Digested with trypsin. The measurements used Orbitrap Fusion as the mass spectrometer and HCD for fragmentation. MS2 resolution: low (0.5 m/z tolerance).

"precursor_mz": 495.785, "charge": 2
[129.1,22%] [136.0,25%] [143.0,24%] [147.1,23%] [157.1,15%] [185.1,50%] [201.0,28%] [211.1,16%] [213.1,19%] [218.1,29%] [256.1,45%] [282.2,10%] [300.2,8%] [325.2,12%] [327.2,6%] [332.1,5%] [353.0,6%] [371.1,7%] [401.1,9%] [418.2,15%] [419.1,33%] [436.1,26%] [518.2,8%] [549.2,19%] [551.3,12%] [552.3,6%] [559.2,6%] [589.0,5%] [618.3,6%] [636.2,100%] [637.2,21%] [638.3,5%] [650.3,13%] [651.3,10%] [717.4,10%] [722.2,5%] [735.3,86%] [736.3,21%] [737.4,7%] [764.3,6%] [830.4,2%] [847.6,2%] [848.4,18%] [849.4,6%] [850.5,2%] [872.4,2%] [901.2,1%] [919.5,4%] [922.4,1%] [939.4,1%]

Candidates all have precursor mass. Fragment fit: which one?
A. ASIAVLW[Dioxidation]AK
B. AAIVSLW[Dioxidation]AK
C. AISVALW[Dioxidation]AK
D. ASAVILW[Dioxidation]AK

The answer is AAIVSLW[Dioxidation]AK, option B. Counting the matched b and y ions gives 5 for A, 10 for B, 7 for C and 6 for D.

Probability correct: 0.90
Ion assignments: 129.1 [y1-H2O], 143.0 [b2], 147.1 [y1], 201.0 [y2-NH3], 218.1 [y2], 256.1 [b3], 327.2 [a4], 418.2 [y3-H2O], 419.1 [y3-NH3], 436.1 [y3], 549.2 [y4], 618.3 [y5-H2O], 636.2 [y5], 637.2 [y5+i], 717.4 [y6-H2O], 735.3 [y6], 736.3 [y6+i], 830.4 [y7-H2O], 848.4 [y7], 849.4 [y7+i], 919.5 [y8]